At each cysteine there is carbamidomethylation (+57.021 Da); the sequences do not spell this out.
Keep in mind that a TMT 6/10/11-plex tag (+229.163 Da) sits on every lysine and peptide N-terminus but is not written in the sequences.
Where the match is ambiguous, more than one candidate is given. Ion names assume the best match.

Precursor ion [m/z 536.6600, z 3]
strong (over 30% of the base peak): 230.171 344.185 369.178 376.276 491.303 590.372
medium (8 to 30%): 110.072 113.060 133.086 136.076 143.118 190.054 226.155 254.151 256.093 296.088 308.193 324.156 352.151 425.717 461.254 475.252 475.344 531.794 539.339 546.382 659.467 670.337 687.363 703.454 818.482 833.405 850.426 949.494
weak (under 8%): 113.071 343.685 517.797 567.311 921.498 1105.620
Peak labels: 376.276 -> y1; 475.344 -> y2; 546.382 -> y3; 659.467 -> y4; 687.363 -> b4; 344.185 -> b4(2+); 850.426 -> b5; 425.717 -> b5(2+); 949.494 -> b6; 475.252 -> b6(2+); 531.794 -> b7(2+); 567.311 -> b8(2+); 670.337 -> b4-NH3; 833.405 -> b5-NH3; 921.498 -> a6; 136.076 -> imm Y; 230.171 -> tag ion
What it could be:
* ERGDYVLAVK (0.98)
Formula: C67[13C]8H124N16[15N]2O20; Error: +8.3 ppm; Matched intensity: 53%; Measured neutral mass: 1606.958 Da; Order not fixed by the main ion series: E1-D4

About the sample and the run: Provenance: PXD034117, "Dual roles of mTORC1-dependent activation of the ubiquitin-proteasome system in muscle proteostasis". The sample under study is from Mus musculus. The sample: material: skeletal muscle. Peptides were generated by digestion with trypsin. The mass spectrometer was Q Exactive HF.